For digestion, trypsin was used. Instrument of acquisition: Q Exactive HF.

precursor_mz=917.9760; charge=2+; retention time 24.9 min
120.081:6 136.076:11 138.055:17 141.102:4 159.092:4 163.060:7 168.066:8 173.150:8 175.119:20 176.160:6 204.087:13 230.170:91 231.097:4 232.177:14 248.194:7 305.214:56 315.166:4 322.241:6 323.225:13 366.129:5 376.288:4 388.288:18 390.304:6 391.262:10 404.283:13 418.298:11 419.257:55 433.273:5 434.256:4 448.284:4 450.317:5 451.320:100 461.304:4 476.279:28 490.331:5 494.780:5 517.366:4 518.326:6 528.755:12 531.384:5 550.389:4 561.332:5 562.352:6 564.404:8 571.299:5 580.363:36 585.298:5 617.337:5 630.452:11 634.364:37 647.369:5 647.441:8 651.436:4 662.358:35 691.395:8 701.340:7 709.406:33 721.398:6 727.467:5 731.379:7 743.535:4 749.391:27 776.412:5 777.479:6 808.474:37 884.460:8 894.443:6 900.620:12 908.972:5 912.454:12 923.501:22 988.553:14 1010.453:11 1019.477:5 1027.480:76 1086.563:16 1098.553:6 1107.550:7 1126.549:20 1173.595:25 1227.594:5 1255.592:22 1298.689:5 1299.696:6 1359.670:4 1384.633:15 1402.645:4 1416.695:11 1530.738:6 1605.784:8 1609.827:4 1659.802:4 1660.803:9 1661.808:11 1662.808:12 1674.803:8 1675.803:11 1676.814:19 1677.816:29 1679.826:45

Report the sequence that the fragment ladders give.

A neutral mass of 1833.937 Da follows from the precursor at m/z 917.9760 with charge 2+.

y ions, from the C-terminus, starting at water plus a proton (19.018):
y1 451.320: +432.302 = K(+304.21)
y2 580.363: +129.043 = E
y3 709.406: +129.043 = E
y4 808.474: +99.068 = V
y5 923.501: +115.027 = D
y6 1086.563: +163.062 = Y
y7 1173.595: +87.032 = S
y8 1359.670: +186.075 = W
y9 1416.695: +57.025 = G
From the last y ion up to MH+: 418.25 = N with the terminal +304.21

For the b series, read from the N-terminus and start from a proton (1.007):
b1 419.257: +418.250 = N with the terminal +304.21
b2 476.279: +57.022 = G
b3 662.358: +186.079 = W
b4 749.391: +87.033 = S
b5 912.454: +163.063 = Y
b6 1027.480: +115.026 = D
b7 1126.549: +99.069 = V
b8 1255.592: +129.043 = E
b9 1384.633: +129.041 = E
From the final b ion to the whole peptide (MH+ minus water): 432.30 = K(+304.21)

Match = [+304.2071]-NGWSYDVEEK[+304.2071], mass (calc.) = 1833.939 Da.

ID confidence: confident
Fragment annotation: 136.076: Y immonium, 159.092: W immonium, 305.214: cleaved tag, 366.129: internal-SYD, 391.262: a1, 419.257: b1, 448.284: a2, 451.320: y1, 476.279: b2, 562.352: y2-H2O, 580.363: y2, 634.364: a3, 662.358: b3, 691.395: y3-H2O, 709.406: y3, 721.398: a4, 731.379: b4-H2O, 749.391: b4, 808.474: y4, 884.460: a5, 894.443: b5-H2O, 908.972: precursor-H2O++, 912.454: b5, 923.501: y5, 1010.453: b6-NH3, 1027.480: b6, 1086.563: y6, 1098.553: a7, 1126.549: b7, 1173.595: y7, 1227.594: a8, 1255.592: b8, 1359.670: y8, 1384.633: b9, 1416.695: y9